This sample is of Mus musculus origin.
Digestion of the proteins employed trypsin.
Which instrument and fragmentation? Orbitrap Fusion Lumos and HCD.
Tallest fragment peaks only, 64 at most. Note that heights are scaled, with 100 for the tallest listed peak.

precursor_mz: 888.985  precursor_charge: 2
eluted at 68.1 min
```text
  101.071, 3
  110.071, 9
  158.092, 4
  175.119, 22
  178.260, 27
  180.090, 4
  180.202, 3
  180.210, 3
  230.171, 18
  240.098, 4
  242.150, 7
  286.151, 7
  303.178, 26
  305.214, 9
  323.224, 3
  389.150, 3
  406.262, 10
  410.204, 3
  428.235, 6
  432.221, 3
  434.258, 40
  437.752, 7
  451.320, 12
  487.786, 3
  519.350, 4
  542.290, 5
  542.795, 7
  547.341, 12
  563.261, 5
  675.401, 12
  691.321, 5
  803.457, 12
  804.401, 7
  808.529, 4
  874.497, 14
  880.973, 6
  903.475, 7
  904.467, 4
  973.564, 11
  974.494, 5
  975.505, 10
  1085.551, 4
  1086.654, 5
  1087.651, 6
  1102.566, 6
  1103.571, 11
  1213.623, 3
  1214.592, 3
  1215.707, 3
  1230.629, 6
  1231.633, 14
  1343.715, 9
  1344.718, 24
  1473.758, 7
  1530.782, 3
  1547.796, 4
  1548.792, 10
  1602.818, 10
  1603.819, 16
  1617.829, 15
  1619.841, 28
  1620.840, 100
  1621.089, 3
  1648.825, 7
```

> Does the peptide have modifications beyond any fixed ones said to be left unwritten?
Modified: yes (a TMTpro tag on the N-terminus).

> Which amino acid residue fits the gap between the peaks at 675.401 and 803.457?
With a residue mass of 128.059, glutamine (Q) matches the gap of 128.056.

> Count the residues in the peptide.
12 residues in total.

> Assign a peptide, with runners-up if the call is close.
[TMTpro]-ELQQAVLQMEQR
Confidence in the match: firm, 99%
Other possibilities: none close

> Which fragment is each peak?
y1+ +R (175.119), y2+ +Q (303.178), y3+ +E (432.221), y4+ +M (563.261), y5+ +Q (691.321), y6+ +L (804.401), y7+ +V (903.475), y9+ +QA (1102.566), y10+ +Q (1230.629), y11+ +L (1343.715), b1+ +[TMTpro]-E (434.258), b2+ +L (547.341), b3+ +Q (675.401), b4+ +Q (803.457), b5+ +A (874.497), b6+ +V (973.564), b7+ +L (1086.654), y1-NH3+ (158.092), y2-NH3+ (286.151), y9-NH3+ (1085.551), a1+ (406.262), a2+ (519.350), internal-QME (389.150), immonium Q (101.071), cleaved tag (305.214), b7+ isotope (1087.651)

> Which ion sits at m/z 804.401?
The peak at m/z 804.401 is the ion y6+, which here means the last 6 residues (LQMEQR), charge 1+.